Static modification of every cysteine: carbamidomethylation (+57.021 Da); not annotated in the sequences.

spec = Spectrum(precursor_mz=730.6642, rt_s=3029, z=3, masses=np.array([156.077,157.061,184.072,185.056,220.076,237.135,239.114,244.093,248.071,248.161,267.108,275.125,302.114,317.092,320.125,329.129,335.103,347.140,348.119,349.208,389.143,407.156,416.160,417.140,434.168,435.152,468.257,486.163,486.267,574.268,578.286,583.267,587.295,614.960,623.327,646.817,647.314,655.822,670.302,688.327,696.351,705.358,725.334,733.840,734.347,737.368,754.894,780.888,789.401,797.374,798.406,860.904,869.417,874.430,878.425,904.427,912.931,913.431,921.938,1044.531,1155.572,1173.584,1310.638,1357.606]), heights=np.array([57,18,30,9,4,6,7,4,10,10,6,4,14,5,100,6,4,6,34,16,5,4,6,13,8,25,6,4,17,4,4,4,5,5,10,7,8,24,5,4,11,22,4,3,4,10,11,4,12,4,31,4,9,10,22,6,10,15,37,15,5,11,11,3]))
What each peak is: 248.161 = y2 +TK, 349.208 = y3 +T, 486.267 = y4 +H, 623.327 = y5 +H, 737.368 = y6 +N, 874.430 = y7 +H, 1044.531 = y9 +GL, 1173.584 = y10 +E, 587.295 = y10(2+), 1310.638 = y11 +H, 655.822 = y11(2+), 705.358 = y12(2+) +V, 754.894 = y13(2+) +V, 798.406 = y14(2+) +S, 878.425 = y15(2+) +C, 921.938 = y16(2+) +S, 614.960 = y16(3+), 185.056 = b2 +N(-nh3)S, 348.119 = b3 +Y, 435.152 = b4 +S, 468.257 = y4-H2O, 1155.572 = y10-H2O, 578.286 = y10-H2O(2+), 646.817 = y11-H2O(2+), 647.314 = y11-NH3(2+), 696.351 = y12-H2O(2+), 789.401 = y14-H2O(2+), 869.417 = y15-H2O(2+), 912.931 = y16-H2O(2+), 913.431 = y16-NH3(2+), 417.140 = b4-H2O, 157.061 = a2, 320.125 = a3, 407.156 = a4, 220.076 = int. SC-CO, 237.135 = int. VH, 239.114 = int. HT, 248.071 = int. SC, 267.108 = int. HE, 275.125 = int. HH, 317.092 = int. SCS-H2O, 329.129 = int. CSV-H2O, 335.103 = int. SCS, 347.140 = int. CSV, 434.168 = int. SCSV
Suggested sequence: N(-nh3)SYSCSVVHEGLHNHHTTK (prob. 0.70) or none of these (prob. 0.30)

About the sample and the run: Proteins were subjected to digestion with trypsin. The peptide ions were fragmented by HCD; the mass spectrometer was Q Exactive HF.